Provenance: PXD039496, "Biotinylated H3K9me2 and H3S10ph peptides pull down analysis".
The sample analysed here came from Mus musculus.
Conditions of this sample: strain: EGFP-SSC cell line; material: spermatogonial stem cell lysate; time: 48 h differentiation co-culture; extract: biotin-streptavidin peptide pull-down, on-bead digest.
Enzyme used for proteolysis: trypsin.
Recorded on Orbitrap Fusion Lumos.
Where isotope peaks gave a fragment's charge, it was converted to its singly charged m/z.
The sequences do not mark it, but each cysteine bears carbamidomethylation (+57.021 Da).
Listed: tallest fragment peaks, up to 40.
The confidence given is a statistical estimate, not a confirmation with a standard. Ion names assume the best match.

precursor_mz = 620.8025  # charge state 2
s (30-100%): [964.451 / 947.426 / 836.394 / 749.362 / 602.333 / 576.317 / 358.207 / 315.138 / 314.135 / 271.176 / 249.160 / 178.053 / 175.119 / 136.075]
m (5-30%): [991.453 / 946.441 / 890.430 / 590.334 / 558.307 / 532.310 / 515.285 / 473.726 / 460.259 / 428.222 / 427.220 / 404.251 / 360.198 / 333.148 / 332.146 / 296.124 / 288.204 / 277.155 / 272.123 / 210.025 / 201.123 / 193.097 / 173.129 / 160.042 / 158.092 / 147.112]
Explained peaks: 147.112 (y1+); 404.251 (y4+); 532.310 (y5+); 749.362 (y7+); 836.394 (y8+); 964.451 (y9+); 277.155 (b2+); 515.285 (y5-NH3+); 946.441 (y9-H2O+); 947.426 (y9-NH3+); 473.726 (y9-H2O++); 249.160 (a2+); 136.075 (imm(Y))
Proposed peptide: YIQSGCQSGIK 0.99
Formula: C52H85N15O18S
Observed mass: 1239.590 Da
Specificity: one end was not made by the enzyme
Order taken from the database: Y1-I2, G5-C6, S8-I10